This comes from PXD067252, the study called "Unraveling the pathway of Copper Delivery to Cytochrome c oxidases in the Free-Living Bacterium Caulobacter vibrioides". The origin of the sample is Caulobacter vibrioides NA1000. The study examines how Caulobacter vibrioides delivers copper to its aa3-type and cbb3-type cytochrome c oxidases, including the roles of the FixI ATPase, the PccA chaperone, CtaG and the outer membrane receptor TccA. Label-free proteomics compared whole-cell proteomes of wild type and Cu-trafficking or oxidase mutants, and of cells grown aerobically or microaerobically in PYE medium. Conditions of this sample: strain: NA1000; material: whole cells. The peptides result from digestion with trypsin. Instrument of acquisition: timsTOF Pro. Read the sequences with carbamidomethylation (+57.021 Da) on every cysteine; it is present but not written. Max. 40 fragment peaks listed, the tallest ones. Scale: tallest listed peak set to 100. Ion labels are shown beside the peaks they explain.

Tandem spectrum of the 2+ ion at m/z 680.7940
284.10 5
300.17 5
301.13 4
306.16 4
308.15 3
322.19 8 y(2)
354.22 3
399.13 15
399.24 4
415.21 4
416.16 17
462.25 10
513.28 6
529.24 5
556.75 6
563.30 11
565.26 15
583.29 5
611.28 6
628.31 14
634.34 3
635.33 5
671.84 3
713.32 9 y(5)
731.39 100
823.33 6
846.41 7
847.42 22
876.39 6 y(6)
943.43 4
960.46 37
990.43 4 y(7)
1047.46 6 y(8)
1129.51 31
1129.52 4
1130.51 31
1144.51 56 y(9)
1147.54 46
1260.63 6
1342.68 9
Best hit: TDPGNYFEDFR (confidence 0.99)
Mods: none | Chemical formula: C61H81N15O21 | Calculated monoisotopic mass: 1359.5731 Da | Error: +0.2 ppm | Explained intensity: 16% | Cleavages seen: 6 of 10 | Protein match: Dehydrogenase with MaoC-like domain/dehydrogenase with MaoC-like domain (CCNA_03771, A0A0H3CE00) | Position in protein: 4-14 | Observed mass: 1359.573 Da | Order taken from the database: T1-D2, F7-D9, F10-R11
Probable second peptide in the scan: VLWNDPATGVMR [z=2] - y(2) 306.16, b(3) 399.24, y(4) 462.25, b(4) 513.28, y(5) 563.30, b(5) 628.31, y(6) 634.34, y(7) 731.39, y(8) 846.41, y(9) 960.46